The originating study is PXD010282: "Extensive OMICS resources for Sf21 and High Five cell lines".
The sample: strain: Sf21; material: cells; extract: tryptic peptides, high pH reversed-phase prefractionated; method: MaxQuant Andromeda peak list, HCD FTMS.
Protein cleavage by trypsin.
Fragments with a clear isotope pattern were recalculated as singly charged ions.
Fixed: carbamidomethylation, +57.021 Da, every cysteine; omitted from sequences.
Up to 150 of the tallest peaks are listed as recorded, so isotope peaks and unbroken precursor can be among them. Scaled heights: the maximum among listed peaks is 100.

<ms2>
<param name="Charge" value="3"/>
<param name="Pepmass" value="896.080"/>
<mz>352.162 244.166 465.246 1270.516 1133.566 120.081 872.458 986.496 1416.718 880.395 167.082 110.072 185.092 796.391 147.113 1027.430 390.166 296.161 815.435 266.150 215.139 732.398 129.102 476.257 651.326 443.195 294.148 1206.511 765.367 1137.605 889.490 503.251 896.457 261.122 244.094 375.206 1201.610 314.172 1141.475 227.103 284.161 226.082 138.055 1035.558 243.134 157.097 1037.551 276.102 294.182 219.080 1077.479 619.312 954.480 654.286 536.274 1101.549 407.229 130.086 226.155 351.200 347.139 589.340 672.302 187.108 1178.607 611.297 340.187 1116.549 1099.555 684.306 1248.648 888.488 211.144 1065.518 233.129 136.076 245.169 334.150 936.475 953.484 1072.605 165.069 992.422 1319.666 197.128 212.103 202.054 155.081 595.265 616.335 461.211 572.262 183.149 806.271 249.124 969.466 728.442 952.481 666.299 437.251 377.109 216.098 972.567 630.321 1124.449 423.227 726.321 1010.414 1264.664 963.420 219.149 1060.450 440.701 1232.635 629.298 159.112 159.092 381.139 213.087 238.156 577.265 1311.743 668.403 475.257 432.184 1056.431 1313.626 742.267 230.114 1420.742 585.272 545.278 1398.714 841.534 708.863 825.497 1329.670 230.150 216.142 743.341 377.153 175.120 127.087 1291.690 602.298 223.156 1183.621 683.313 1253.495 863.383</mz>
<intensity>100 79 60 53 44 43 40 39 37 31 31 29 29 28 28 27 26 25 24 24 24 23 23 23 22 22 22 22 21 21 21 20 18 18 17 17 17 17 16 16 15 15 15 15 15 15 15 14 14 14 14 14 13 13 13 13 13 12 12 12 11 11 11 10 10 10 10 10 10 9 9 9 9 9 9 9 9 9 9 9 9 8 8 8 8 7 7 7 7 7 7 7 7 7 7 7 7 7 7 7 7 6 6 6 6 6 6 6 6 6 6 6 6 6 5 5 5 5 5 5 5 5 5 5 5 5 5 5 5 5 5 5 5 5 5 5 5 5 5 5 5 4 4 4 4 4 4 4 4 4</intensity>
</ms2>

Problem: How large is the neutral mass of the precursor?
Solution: Evaluating 3 × (m/z − 1.00728) gives 2685.218 Da.

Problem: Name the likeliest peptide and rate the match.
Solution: DVHIWNDM[Oxidation]NEPSVFNGPEITMPK
Chance of being right: 85%
Also possible: DVHLWNDM[Oxidation]NEPSVFNGPEITMPK, probability 10%
Leucine and isoleucine cannot be told apart here.

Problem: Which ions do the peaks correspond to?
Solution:
110.072	imm. H
120.081	imm. F
127.087	GP-CO internal
129.102	y1-H2O
130.086	y1-NH3
147.113	y1
155.081	GP internal
157.097	PS-CO internal
159.092	imm. W
167.082	PS-H2O internal
185.092	PS internal
187.108	a2
197.128	IT-H2O internal
215.139	IT internal
216.098	NE-CO internal
216.142	IT internal M+1
226.082	NE-H2O internal
226.155	y2-H2O
227.103	EP internal
233.129	b4^2
243.134	EI internal
244.094	NE internal
244.166	y2
245.169	y2 M+1
266.150	PSV-H2O internal
284.161	PSV internal
334.150	b3-H2O
340.187	PEI internal
352.162	b3
375.206	y3
432.184	b7-NH3^2
437.251	a4
440.701	b7^2
465.246	b4
476.257	y4
589.340	y5
602.298	PSVFNG internal
651.326	b5
708.863	y13^2
765.367	b6
815.435	y7
872.458	y8
880.395	b7
969.466	y9-NH3
986.496	y9
1010.414	b8-NH3
1027.430	b8
1077.479	b9-CH4SO
1116.549	y10-NH3
1124.449	b9-NH3
1133.566	y10
1141.475	b9
1206.511	b10-CH4SO
1232.635	y11
1253.495	b10-NH3
1270.516	b10
1319.666	y12
1398.714	y13-H2O
1416.718	y13

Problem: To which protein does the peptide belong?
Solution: Glucosidase II subunit alpha (L8B8V1, Spodoptera frugiperda), residues 506 to 528; it is shared, with other genes numbering 4.